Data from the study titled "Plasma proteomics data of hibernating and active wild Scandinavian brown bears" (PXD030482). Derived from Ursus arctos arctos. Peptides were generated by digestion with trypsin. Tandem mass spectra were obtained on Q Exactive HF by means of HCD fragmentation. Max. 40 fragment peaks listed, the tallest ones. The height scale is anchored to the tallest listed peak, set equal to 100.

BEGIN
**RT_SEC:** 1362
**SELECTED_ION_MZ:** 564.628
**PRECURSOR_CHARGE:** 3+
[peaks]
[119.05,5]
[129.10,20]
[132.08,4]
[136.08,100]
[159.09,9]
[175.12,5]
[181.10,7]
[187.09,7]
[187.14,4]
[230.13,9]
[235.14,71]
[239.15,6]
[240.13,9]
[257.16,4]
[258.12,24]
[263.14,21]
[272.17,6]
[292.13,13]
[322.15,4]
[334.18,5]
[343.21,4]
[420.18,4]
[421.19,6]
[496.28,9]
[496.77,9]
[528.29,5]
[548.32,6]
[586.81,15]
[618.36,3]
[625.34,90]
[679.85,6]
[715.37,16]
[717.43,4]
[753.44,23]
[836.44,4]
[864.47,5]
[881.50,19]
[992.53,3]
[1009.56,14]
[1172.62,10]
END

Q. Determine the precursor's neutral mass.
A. Neutral mass = 3 × (m/z − 1.00728) = 1690.862 Da.

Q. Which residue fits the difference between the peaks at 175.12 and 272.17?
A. The spacing of 97.05 matches proline (P), whose residue mass is 97.05.

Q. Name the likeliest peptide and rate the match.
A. YVAWYQQKPGQAPR
Match probability: 0.99
Alternatives: none in contention

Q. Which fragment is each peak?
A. y1+ 175.12, y2+ 272.17, y3+ 343.21, y5+ 528.29, y6+ 625.34, y7+ 753.44, y8+ 881.50, y9+ 1009.56, y10+ 1172.62, y10++ 586.81, y11++ 679.85, y12++ 715.37, b2+ 263.14, b3+ 334.18, y8-NH3+ 864.47, y9-NH3+ 992.53, y9-NH3++ 496.77, a2+ 235.14, internal AW-CO 230.13, internal QK 257.16, internal AW 258.12, internal YQ 292.13, internal AWY 421.19, imm(Y) 136.08, imm(W) 159.09

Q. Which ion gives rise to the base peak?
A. m/z 136.08 is due to imm(Y), that is, the immonium ion of tyrosine.